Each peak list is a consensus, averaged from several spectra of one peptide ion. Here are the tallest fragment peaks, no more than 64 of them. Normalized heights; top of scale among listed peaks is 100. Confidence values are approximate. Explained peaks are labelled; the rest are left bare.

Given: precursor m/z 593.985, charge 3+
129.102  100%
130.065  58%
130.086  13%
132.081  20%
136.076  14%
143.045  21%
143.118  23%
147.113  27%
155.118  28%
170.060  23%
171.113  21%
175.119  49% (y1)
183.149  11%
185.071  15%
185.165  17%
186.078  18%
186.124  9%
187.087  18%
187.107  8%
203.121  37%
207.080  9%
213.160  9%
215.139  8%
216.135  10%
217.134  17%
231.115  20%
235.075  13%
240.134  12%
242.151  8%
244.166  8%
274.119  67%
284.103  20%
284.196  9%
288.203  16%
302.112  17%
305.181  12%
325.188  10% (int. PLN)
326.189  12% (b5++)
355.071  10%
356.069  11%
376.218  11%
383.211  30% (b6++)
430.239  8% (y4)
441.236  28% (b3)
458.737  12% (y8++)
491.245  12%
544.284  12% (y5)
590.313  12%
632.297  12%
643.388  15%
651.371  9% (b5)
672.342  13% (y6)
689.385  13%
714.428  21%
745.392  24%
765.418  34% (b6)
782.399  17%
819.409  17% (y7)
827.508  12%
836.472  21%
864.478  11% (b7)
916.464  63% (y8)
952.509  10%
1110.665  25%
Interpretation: RHFPLNVPFQNGPTR (almost certain)
Modifications: none; Calculated mass: 1778.9329 Da; Bonds covered: 9 of 14; From protein: Acyl-coenzyme A dehydrogenase (fadE, Q47146); Order taken from the database: R1-F3, P4-L5, G12-T14

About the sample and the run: The origin of the sample is Escherichia coli. Fragmentation method: HCD.